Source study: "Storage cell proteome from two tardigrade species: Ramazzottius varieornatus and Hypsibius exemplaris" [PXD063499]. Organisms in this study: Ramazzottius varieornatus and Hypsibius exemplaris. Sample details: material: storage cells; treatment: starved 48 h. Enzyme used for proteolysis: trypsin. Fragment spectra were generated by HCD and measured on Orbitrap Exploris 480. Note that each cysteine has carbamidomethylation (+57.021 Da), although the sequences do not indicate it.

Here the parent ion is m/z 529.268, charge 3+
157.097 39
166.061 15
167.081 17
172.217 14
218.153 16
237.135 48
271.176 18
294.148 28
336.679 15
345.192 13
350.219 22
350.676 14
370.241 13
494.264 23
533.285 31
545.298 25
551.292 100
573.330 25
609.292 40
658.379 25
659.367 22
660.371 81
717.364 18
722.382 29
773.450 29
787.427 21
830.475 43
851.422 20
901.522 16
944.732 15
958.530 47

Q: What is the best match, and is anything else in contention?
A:
#1 VHLSNPSELDSLM[+15.9949]K [99%]

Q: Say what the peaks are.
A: {"294.15": "y2", "494.26": "y4", "609.29": "y5", "722.38": "y6", "851.42": "y7", "237.14": "b2", "350.22": "b3", "551.29": "b5", "545.30": "y5-64", "658.38": "y6-64", "533.29": "b5-18", "717.36": "b7-18"}

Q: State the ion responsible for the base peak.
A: The peak at m/z 551.292 is b5: the first 5 residues (VHLSN), charge 1+.

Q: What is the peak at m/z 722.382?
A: m/z 722.382 is labelled y6, which refers to the last 6 residues (LDSLMK), charge 1+.

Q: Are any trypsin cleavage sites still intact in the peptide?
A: No missed cleavages.

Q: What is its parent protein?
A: Glycine cleavage system H protein (BV898_16060, A0A9X6NCF9, Hypsibius exemplaris), residues 143 to 156.